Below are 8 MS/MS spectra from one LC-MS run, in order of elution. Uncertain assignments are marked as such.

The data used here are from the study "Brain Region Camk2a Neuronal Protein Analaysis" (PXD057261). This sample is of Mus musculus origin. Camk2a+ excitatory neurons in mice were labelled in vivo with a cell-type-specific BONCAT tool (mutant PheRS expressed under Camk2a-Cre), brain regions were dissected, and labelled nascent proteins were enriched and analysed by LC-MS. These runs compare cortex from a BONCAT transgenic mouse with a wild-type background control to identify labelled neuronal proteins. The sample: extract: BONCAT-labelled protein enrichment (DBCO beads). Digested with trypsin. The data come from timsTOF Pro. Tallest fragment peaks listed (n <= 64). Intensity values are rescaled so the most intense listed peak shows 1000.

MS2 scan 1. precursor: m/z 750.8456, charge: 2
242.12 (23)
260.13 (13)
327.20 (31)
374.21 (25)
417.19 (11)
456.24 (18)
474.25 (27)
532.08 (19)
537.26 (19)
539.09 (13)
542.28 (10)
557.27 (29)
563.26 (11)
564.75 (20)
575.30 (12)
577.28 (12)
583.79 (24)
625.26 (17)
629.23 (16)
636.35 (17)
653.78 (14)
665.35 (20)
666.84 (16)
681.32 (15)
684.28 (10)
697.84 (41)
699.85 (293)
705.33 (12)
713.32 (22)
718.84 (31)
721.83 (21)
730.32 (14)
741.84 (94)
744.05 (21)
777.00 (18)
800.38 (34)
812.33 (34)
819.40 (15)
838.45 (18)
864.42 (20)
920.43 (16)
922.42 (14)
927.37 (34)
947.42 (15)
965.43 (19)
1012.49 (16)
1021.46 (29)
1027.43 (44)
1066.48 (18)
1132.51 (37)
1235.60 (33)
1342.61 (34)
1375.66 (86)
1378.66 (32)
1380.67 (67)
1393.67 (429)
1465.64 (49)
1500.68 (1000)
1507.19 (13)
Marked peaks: 242.12 b3-H2O, 260.13 b3, 417.19 y3-NH3, 456.24 b5-H2O, 474.25 b5, 564.75 y9++, 575.30 b6, 684.28 y5, 741.84 parent-H2O++, 800.38 b8-NH3, 812.33 y6, 1027.43 y8, 1342.61 y11, 1500.68 parent
Best match: TGTLTTNQM(+31.99)SVC(+57.02)R
Certainty: toss-up, 40%
Not ruled out: something else - toss-up, 60%
Precursor neutral mass: 1499.677 Da

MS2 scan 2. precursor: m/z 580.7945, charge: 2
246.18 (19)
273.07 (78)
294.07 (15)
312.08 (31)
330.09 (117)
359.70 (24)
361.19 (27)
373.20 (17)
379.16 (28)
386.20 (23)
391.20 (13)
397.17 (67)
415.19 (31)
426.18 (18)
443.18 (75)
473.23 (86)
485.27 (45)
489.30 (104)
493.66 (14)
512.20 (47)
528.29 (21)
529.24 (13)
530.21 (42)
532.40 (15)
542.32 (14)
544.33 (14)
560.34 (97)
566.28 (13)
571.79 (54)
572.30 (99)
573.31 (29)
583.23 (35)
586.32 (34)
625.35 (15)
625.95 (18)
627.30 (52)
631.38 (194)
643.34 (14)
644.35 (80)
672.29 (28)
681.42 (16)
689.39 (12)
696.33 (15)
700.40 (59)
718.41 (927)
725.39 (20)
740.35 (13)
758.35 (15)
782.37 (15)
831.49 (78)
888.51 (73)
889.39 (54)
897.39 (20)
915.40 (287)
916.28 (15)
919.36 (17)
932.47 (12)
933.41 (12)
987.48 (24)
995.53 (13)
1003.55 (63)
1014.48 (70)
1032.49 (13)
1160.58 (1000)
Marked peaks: 246.18 y2, 273.07 b2, 312.08 b3-H2O, 330.09 b3, 359.70 y7++, 386.20 internal AAKD, 443.18 b4, 489.30 y4, 512.20 b5-H2O, 530.21 b5, 542.32 y5-H2O, 560.34 y5, 571.79 parent-H2O++, 583.23 b6-H2O, 631.38 y6, 672.29 b7, 700.40 y7-H2O, 718.41 y7, 782.37 b8-H2O, 831.49 y8, 888.51 y9, 897.39 b9-H2O, 915.40 b9, 1003.55 y10, 1014.48 b10, 1160.58 parent
Best match: (+27.99)-EDGISAAKDVK
Certainty: very likely, 85%
Not ruled out: something else - long shot, 15%
Monoisotopic mass: 1159.5721 Da; Precursor neutral mass: 1159.574 Da

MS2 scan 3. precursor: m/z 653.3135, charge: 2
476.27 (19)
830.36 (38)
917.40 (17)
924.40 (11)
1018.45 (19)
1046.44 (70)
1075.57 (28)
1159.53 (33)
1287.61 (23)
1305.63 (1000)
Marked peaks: 476.27 y4, 830.36 b7, 917.40 b8, 1018.45 a9, 1046.44 b9, 1075.57 y9, 1159.53 b10, 1305.63 parent
Best match: (+27.99)-SDQSRLDSELK
Certainty: likely, 80%
Not ruled out: S(+27.99)DQSRLDSELK - long shot, 5%; something else - long shot, 15%
Precursor neutral mass: 1304.612 Da

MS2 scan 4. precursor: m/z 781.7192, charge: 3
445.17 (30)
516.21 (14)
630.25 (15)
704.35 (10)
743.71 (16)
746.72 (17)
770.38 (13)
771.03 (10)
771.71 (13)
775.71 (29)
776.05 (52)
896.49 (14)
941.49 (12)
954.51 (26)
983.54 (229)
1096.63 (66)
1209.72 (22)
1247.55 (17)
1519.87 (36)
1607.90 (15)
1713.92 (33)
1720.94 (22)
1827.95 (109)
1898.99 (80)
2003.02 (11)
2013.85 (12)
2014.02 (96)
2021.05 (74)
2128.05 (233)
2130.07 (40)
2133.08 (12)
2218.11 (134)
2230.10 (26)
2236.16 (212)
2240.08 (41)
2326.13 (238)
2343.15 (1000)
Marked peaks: no assignments
Best match: not identified
Precursor neutral mass: 2342.136 Da

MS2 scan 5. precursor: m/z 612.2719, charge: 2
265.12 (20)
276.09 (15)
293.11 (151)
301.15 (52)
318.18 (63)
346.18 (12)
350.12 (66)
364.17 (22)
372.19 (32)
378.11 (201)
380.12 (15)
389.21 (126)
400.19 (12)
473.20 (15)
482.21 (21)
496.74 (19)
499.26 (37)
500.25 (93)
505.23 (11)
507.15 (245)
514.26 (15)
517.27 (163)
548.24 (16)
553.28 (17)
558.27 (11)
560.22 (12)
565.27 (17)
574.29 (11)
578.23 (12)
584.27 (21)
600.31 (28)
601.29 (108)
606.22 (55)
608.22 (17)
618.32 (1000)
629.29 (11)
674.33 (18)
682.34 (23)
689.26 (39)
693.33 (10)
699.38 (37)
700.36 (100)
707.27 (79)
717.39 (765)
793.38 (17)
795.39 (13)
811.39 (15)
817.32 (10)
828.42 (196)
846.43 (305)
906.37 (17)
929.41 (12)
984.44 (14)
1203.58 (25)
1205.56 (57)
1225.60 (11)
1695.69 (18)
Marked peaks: 265.12 internal YE-CO, 293.11 internal YE, 301.15 y3-NH3, 318.18 y3, 350.12 a3, 372.19 y4-NH3, 378.11 b3, 389.21 y4, 496.74 y9-NH3++, 500.25 y5-NH3, 507.15 b4, 517.27 y5, 578.23 a5, 600.31 y6-H2O, 601.29 y6-NH3, 606.22 b5, 618.32 y6, 689.26 b6-H2O, 699.38 y7-H2O, 700.36 y7-NH3, 707.27 b6, 717.39 y7, 817.32 b7-H2O, 828.42 y8-H2O, 846.43 y8, 906.37 b8
Best match: C(+39.99)AYEVTQANGK
Certainty: likely, 70%
Not ruled out: something else - long shot, 30%
Precursor neutral mass: 1222.529 Da

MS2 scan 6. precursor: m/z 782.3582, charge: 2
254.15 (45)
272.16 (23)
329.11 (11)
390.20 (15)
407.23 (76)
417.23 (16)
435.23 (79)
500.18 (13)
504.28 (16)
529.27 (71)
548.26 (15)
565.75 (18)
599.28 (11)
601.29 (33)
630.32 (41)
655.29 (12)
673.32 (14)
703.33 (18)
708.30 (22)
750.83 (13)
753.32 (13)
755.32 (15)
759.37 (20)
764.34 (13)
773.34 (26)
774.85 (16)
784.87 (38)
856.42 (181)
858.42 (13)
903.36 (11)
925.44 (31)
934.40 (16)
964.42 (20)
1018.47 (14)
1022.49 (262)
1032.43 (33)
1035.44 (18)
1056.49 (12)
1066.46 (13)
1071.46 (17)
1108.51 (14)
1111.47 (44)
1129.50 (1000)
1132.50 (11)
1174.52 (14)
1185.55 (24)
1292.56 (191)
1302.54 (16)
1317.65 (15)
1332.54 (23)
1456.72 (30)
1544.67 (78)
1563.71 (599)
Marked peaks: 254.15 b3-H2O, 272.16 b3, 390.20 internal LYP(+15.99), 407.23 a4, 435.23 b4, 500.18 internal P(+15.99)C(+57.02)PE, 529.27 y4, 630.32 y5, 703.33 y11++, 708.30 b6, 856.42 y7, 934.40 b8, 1035.44 b9, 1129.50 y9, 1132.50 b10, 1292.56 y10, 1563.71 parent
Best match: ASLYP(+15.99)C(+57.02)PETPQER
Certainty: very likely, 90%
Not ruled out: none
Monoisotopic mass: 1562.7035 Da; Precursor neutral mass: 1562.702 Da

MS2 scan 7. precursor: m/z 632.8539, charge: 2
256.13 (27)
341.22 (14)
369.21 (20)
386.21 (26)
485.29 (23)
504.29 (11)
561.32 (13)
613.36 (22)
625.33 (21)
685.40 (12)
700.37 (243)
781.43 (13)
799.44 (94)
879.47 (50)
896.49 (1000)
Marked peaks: 256.13 b2, 341.22 a3, 369.21 b3, 386.21 y3, 485.29 y4, 700.37 y6, 781.43 y7-H2O, 799.44 y7, 879.47 y8-NH3, 896.49 y8
Best match: (+27.99)-LNIPVSQVNPR
Certainty: very likely, 85%
Not ruled out: something else - long shot, 15%
Monoisotopic mass: 1263.6935 Da; Precursor neutral mass: 1263.693 Da

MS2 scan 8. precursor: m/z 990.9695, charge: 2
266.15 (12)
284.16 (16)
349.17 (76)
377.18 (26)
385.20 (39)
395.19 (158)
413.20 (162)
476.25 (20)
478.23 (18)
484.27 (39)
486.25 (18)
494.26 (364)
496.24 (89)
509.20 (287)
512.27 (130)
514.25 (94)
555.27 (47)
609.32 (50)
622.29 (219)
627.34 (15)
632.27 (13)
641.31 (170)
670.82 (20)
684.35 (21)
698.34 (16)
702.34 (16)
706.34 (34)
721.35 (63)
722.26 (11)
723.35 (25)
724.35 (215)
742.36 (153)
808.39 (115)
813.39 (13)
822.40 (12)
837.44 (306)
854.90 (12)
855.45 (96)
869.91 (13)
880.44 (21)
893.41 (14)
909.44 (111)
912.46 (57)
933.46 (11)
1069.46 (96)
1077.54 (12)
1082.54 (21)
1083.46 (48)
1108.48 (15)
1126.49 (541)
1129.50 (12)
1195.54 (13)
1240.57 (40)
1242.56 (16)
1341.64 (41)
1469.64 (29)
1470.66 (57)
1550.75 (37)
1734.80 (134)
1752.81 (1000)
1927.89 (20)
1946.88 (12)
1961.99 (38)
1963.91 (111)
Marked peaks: 266.15 internal PSV-H2O, 284.16 internal PSV, 349.17 y3, 395.19 b4-H2O, 413.20 b4, 484.27 a5, 494.26 b5-H2O, 509.20 y4, 512.27 b5, 514.25 internal PSVET, 622.29 y5, 627.34 internal PSVETL, 641.31 b6, 670.82 y12++, 721.35 y6, 724.35 b7-H2O, 742.36 b7, 808.39 y7, 837.44 b8-H2O, 855.45 b8, 909.44 y8, 912.46 b9, 933.46 y17++, 1069.46 y9, 1108.48 y10-H2O, 1126.49 y10, 1242.56 b12-H2O, 1341.64 b13-H2O, 1469.64 y13, 1734.80 y16-H2O, 1752.81 y16
Best match: (+27.99)-SLPSVETLGC(+57.02)TSVIC(+57.02)SDK
Certainty: very likely, 90%
Not ruled out: none
Monoisotopic mass: 1979.9180 Da; Precursor neutral mass: 1979.924 Da